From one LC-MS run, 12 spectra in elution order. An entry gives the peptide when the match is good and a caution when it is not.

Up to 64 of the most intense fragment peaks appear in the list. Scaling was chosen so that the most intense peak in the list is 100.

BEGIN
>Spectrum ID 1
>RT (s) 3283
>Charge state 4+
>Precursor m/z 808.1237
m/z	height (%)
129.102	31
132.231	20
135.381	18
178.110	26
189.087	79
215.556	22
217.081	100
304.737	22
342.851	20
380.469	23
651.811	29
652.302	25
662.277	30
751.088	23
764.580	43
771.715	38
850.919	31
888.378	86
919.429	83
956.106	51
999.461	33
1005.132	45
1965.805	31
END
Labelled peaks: 189.087 is a2; 217.081 is b2; 651.811 is y12^2+; 850.919 is y16^2+; 888.378 is y7; 999.461 is y8-NH3
Call: SEEQGQQEPEKQEGLVEGAASKPEPC[Carbamidomethyl]TER at M+2 (low, 55%); else other (low, 45%)

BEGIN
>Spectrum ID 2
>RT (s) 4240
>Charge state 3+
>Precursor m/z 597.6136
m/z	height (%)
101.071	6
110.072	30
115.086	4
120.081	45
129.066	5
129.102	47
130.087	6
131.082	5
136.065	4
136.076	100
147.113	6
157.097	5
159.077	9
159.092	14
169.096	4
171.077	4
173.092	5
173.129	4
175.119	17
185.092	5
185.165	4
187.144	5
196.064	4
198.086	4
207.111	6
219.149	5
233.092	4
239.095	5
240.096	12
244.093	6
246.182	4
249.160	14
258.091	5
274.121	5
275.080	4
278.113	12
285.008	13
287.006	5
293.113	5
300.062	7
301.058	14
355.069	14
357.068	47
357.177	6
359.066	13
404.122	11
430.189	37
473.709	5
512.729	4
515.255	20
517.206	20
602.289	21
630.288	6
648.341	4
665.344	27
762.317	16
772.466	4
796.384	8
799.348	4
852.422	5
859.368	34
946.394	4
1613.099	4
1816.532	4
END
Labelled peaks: 175.119 is y1; 274.121 is b2; 357.177 is internal NEI; 404.122 is internal C[Carbamidomethyl]NE; 430.189 is y7^2+; 473.709 is y8^2+; 515.255 is y4; 517.206 is b4; 602.289 is y5; 630.288 is b5; 762.317 is y6; 859.368 is y7; 946.394 is y8
Call: IC[Carbamidomethyl]NEILTSPC[Carbamidomethyl]SPENR at M+1 (very high, 99%)
Chemical formula: C72H120N22O27S2
Theoretical neutral mass: 1788.8135 Da

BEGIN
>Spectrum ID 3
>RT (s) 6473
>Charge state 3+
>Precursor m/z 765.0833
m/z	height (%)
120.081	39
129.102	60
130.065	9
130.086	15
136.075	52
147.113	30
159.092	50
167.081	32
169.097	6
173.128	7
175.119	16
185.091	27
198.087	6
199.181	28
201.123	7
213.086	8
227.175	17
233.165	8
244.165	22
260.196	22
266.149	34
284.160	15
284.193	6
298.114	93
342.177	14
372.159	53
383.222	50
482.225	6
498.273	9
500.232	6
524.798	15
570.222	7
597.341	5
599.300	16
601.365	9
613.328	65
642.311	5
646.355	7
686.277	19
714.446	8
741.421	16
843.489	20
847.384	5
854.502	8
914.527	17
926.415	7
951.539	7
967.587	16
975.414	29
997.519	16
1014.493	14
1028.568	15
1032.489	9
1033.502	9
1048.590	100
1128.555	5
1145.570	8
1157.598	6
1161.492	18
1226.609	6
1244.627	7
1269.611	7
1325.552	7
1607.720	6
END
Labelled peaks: 120.081 is F immonium; 175.119 is y1; 199.181 is a2; 227.175 is b2; 266.149 is internal VPS-H2O; 284.160 is internal VPS; 284.193 is b3; 383.222 is y7^2+; 498.273 is y4; 500.232 is internal PDSSL; 524.798 is y10^2+; 597.341 is y5; 599.300 is internal PDSSLV; 646.355 is b6; 951.539 is y9; 1014.493 is b10-H2O; 1032.489 is b10; 1048.590 is y10; 1128.555 is b11-NH3; 1145.570 is b11
Call: ILGFSQPDSSLVPSVPAVSVHR at M+1 (very high, 99%)
Chemical formula: C103H166N28O31
Theoretical neutral mass: 2291.2274 Da

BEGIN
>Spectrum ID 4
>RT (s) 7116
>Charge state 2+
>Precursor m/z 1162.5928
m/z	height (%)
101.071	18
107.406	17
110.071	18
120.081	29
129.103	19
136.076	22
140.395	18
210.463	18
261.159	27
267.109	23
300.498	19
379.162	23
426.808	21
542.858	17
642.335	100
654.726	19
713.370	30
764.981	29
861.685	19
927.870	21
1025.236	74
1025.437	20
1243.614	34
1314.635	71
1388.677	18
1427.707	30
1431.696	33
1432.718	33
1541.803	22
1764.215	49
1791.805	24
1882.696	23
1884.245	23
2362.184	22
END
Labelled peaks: 101.071 is Q immonium; 136.076 is Y immonium; 379.162 is b3; 642.335 is y5; 713.370 is y6; 1243.614 is y11; 1314.635 is y12; 1427.707 is y13
Call: YSQYLQLLASDTQVAPC[Carbamidomethyl]LPR at M+1 (high, 90%)
Chemical formula: C103H163N27O32S
Theoretical neutral mass: 2322.1678 Da

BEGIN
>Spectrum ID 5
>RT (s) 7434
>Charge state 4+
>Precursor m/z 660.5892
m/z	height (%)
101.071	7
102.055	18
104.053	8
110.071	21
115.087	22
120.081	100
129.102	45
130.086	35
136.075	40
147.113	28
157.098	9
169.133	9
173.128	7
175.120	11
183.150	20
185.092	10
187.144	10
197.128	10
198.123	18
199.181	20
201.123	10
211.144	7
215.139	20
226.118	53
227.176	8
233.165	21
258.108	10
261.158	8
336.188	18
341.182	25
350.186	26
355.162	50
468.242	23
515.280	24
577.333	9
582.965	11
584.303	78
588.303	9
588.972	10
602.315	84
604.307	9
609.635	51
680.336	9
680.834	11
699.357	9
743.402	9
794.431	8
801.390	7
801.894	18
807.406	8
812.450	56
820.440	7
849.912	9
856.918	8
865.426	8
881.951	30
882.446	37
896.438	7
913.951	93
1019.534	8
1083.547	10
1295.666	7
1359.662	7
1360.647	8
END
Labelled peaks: 101.071 is Q immonium; 102.055 is E immonium; 104.053 is M immonium; 120.081 is F immonium; 129.102 is y1-H2O; 130.086 is y1-NH3; 136.075 is Y immonium; 147.113 is y1; 157.098 is internal GV; 183.150 is internal PI-CO; 185.092 is internal SP; 198.123 is internal PQ-CO; 211.144 is internal PI; 226.118 is internal PQ; 233.165 is internal IF-CO; 258.108 is internal QE; 261.158 is internal IF; 341.182 is b3-H2O; 350.186 is b7^2+; 355.162 is internal PQE; 468.242 is internal IPQE; 515.280 is b5; 584.303 is b6-H2O; 602.315 is b6; 609.635 is y14^3+; 680.336 is y10^2+; 680.834 is y10^2+ isotope; 699.357 is b7; 743.402 is y6-CH4SO; 794.431 is b8-H2O; 801.390 is y12^2+; 801.894 is y12^2+ isotope; 807.406 is y6; 812.450 is b8; 856.918 is y13-NH3^2+; 865.426 is y13^2+; 881.951 is y14-CH4SO^2+; 882.446 is y14-CH4SO^2+ isotope; 913.951 is y14^2+; 1019.534 is b10-H2O; 1083.547 is y8; 1295.666 is y10-CH4SO; 1359.662 is y10
Call: KTEGVSPIPQEIFEYLM[Oxidation]DRLEK at M+1 (high, 90%)
Chemical formula: C118H188N28O38S
Theoretical neutral mass: 2637.3360 Da

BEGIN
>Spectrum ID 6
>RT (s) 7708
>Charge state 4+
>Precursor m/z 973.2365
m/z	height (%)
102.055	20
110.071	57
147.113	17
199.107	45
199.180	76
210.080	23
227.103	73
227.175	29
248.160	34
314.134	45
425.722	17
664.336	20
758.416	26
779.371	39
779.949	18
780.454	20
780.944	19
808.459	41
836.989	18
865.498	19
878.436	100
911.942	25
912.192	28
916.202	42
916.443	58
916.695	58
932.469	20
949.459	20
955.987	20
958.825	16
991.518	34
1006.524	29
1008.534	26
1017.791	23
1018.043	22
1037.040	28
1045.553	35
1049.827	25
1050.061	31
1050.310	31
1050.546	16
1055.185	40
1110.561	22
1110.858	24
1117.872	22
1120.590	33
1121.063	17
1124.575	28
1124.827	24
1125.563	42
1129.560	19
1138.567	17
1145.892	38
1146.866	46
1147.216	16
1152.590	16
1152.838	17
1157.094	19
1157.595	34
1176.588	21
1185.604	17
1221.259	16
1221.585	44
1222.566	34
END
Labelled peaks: 102.055 is E immonium; 110.071 is H immonium; 147.113 is y1; 199.180 is a2; 227.175 is b2; 248.160 is y2; 314.134 is internal PES; 916.202 is y33^4+; 916.443 is b16-H2O^2+; 955.987 is y17^2+; 991.518 is y18^2+; 1006.524 is y9; 1145.892 is y31^3+; 1176.588 is y22^2+; 1221.259 is y33^3+; 1221.585 is y33^3+ isotope
Call: LLPESWGFLC[Carbamidomethyl]PVHTPDGAPC[Carbamidomethyl]GLLNHLTAVC[Carbamidomethyl]EVVTK at M+2 (low, 60%); else other (low, 40%)

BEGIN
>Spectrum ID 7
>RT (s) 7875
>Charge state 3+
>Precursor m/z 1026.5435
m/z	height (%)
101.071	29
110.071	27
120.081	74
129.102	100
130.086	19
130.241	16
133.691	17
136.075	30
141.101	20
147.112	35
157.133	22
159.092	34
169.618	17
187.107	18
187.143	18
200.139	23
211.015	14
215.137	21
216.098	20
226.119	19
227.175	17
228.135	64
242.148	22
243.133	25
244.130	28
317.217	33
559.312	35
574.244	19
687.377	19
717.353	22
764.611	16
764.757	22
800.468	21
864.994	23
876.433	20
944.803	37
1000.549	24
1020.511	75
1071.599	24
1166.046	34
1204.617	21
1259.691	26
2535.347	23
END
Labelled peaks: 101.071 is Q immonium; 120.081 is F immonium; 129.102 is y1-H2O; 130.086 is y1-NH3; 147.112 is y1; 317.217 is y3; 559.312 is b5; 687.377 is b6; 800.468 is y7; 1000.549 is y18^2+; 1071.599 is y10; 1204.617 is b10
Call: TTDKLQEFLQTLKDDDLASLLQNQAVK at M+2 (high, 90%)
Chemical formula: C134H223N35O47
Theoretical neutral mass: 3074.6136 Da

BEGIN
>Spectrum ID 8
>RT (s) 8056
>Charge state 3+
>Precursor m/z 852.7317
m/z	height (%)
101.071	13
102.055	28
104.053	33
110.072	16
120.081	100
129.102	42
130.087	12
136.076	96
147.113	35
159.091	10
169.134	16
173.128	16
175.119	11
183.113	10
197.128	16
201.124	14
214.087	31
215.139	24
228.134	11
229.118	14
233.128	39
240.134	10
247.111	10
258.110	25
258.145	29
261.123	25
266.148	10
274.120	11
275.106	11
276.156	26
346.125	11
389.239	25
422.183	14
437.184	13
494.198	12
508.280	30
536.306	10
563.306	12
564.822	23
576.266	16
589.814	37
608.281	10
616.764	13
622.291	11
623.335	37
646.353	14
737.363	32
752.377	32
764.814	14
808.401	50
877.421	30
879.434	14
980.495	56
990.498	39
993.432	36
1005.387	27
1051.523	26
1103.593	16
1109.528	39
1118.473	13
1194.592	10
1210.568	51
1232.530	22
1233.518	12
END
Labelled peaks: 102.055 is E immonium; 104.053 is M immonium; 110.072 is H immonium; 120.081 is F immonium; 129.102 is y1-H2O; 130.087 is y1-NH3; 147.113 is y1; 258.145 is y2-H2O; 276.156 is y2; 346.125 is internal EES; 389.239 is y3; 494.198 is b8-H2O^2+; 536.306 is y4; 616.764 is b10^2+; 623.335 is y5; 752.377 is y6; 980.495 is y8; 1005.387 is b8; 1109.528 is y9; 1118.473 is b9; 1210.568 is y10; 1232.530 is b10
Call: FM[Oxidation]LDHEESLNLTEDLESFLEK at M+1 (very high, 98%)
Chemical formula: C112H171N25O41S
Theoretical neutral mass: 2554.1785 Da

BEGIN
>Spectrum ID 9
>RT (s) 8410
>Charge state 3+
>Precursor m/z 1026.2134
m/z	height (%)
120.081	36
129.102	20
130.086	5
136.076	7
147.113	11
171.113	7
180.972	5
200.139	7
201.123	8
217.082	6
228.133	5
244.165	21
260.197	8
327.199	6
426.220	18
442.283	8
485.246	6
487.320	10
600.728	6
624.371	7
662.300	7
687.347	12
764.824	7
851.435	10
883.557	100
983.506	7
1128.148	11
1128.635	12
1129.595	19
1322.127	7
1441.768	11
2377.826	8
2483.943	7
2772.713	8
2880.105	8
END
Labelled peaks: 120.081 is F immonium; 129.102 is y1-H2O; 130.086 is y1-NH3; 147.113 is y1; 200.139 is internal NI-CO; 201.123 is internal SL; 217.082 is internal ES; 228.133 is internal NI; 244.165 is y4^2+; 260.197 is y2; 327.199 is internal PTK; 442.283 is y8^2+; 487.320 is y4; 624.371 is internal PSLVNI; 687.347 is b13^2+; 883.557 is y8; 1441.768 is y13
Call: VPTKLESLM[Oxidation]GSVDLFSEDNIPSLVNILK at M+2 (low, 55%); else other (low, 45%)

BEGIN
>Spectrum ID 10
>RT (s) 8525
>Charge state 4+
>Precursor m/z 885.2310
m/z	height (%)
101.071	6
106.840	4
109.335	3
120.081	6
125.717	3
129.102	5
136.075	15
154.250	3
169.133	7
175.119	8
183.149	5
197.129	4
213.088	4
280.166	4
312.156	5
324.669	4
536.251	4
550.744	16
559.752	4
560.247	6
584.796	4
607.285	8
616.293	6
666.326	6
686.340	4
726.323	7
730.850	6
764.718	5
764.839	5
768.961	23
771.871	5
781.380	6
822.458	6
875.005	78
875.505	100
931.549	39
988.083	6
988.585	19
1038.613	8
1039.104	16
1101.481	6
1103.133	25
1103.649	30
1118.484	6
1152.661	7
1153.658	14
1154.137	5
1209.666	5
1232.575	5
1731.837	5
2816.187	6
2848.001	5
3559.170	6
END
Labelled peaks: 101.071 is Q immonium; 136.075 is Y immonium; 169.133 is internal PV-CO; 175.119 is y1; 197.129 is internal PV; 213.088 is internal PD; 312.156 is internal PDV; 550.744 is b9-H2O^2+; 559.752 is b9^2+; 607.285 is b10-H2O^2+; 616.293 is b10^2+; 726.323 is b6; 768.961 is y14^2+; 771.871 is b13-H2O^2+; 875.005 is y16^2+; 875.505 is y8; 931.549 is y17^2+; 988.083 is y18^2+; 988.585 is y18^2+ isotope; 1038.613 is y19^2+; 1101.481 is b9-NH3; 1103.133 is y20^2+; 1118.484 is b9; 1152.661 is y21^2+
Call: SC[Carbamidomethyl]DHILYQTLVETLIPDVLRPVPSSLTQAIR at M+3 (high, 90%)
Chemical formula: C157H260N42O48S
Theoretical neutral mass: 3533.8916 Da

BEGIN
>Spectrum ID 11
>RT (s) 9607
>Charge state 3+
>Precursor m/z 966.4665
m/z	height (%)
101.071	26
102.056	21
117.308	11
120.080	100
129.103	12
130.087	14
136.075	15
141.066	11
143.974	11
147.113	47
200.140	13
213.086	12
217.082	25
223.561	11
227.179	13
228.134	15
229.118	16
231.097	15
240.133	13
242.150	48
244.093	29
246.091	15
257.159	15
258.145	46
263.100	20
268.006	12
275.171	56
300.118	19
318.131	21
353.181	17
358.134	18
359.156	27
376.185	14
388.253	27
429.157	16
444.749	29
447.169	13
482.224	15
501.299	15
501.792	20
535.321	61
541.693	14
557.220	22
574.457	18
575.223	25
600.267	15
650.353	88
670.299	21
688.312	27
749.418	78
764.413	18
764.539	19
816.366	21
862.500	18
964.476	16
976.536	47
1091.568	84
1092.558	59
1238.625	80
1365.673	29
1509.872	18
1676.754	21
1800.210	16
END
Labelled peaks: 101.071 is Q immonium; 102.056 is E immonium; 120.080 is F immonium; 129.103 is y1-H2O; 130.087 is y1-NH3; 147.113 is y1; 200.140 is internal LN-CO; 213.086 is internal ET-H2O; 217.082 is b2; 228.134 is internal LN; 231.097 is internal ET; 242.150 is internal QL; 244.093 is internal NE; 257.159 is y2-H2O; 258.145 is y2-NH3; 263.100 is internal FD; 275.171 is y2; 300.118 is b3-H2O; 318.131 is b3; 358.134 is internal NEN; 359.156 is internal TEQ; 376.185 is internal LFD; 388.253 is y3; 429.157 is b4-H2O; 447.169 is b4; 535.321 is y4; 557.220 is b5-H2O; 575.223 is b5; 650.353 is y5; 670.299 is b6-H2O; 688.312 is b6; 749.418 is y6; 816.366 is b7; 862.500 is y7; 976.536 is y8; 1091.568 is y9; 1238.625 is y10
Call: SETEQLQEELNENLFDNLVDFLQK at M+2 (high, 85%); else SETEQLQEELN[Deamidated]ENLFDNLVDFLQK at M+1 (very low, 5%); else SETEQLQEELNEN[Deamidated]LFDNLVDFLQK at M+1 (very low, 5%)
Chemical formula: C126H195N31O47
Theoretical neutral mass: 2894.3822 Da

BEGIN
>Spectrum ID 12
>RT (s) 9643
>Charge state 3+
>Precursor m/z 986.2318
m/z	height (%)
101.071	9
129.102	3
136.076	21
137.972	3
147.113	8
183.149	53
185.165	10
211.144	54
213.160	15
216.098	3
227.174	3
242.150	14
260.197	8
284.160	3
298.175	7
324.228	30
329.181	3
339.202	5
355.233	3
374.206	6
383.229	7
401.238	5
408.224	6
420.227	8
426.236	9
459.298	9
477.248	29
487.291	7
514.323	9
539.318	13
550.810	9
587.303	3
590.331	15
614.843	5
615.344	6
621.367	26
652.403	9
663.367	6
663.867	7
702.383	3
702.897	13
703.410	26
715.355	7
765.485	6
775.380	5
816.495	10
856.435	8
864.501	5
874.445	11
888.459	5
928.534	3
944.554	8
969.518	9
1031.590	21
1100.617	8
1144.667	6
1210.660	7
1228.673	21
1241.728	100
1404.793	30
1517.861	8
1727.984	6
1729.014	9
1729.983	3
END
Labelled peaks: 101.071 is Q immonium; 129.102 is y1-H2O; 136.076 is Y immonium; 147.113 is y1; 183.149 is internal PL-CO; 185.165 is a2; 211.144 is internal PL; 213.160 is b2; 216.098 is internal SQ; 227.174 is internal IL; 242.150 is internal LQ; 260.197 is y2; 298.175 is internal PLS; 324.228 is internal PLL; 329.181 is internal LSQ; 339.202 is internal LQP; 355.233 is internal ILQ; 374.206 is internal LYP; 383.229 is b4-H2O; 401.238 is b4; 420.227 is y3; 426.236 is internal PLSQ; 477.248 is y4; 487.291 is internal PLLY; 514.323 is b5; 539.318 is internal PLSQI; 590.331 is y5; 621.367 is y11^2+; 652.403 is internal PLSQII; 702.897 is y12^2+; 703.410 is y6; 816.495 is y7; 856.435 is b9-H2O; 864.501 is y15^2+; 874.445 is b9; 928.534 is y16^2+; 944.554 is y8; 969.518 is b10-H2O; 1031.590 is y9; 1100.617 is b11; 1144.667 is y10; 1210.660 is b12-H2O; 1228.673 is b12; 1241.728 is y11; 1404.793 is y12; 1517.861 is y13; 1727.984 is y15
Call: VLSTLGSSEILQPLLYPLSQIIIGC[Carbamidomethyl]IK at M+1 (very high, 99%)
Chemical formula: C136H231N31O39S
Theoretical neutral mass: 2954.6766 Da

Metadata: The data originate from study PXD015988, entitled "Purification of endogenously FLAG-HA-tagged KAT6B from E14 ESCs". The sample was sourced from Mus musculus. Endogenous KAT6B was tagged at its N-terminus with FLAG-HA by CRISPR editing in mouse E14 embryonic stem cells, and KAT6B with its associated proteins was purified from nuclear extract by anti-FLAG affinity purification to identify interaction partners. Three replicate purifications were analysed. Sample conditions: strain: E14 embryonic stem cells; material: nuclear extract; genotype: endogenous N-terminal FLAG-HA-tagged Kat6b; treatment: FLAG affinity purification, bait KAT6B; extract: anti-FLAG pull-down eluate, in-gel trypsin digest. Protease: trypsin. Which instrument and fragmentation? Orbitrap Fusion Lumos and HCD.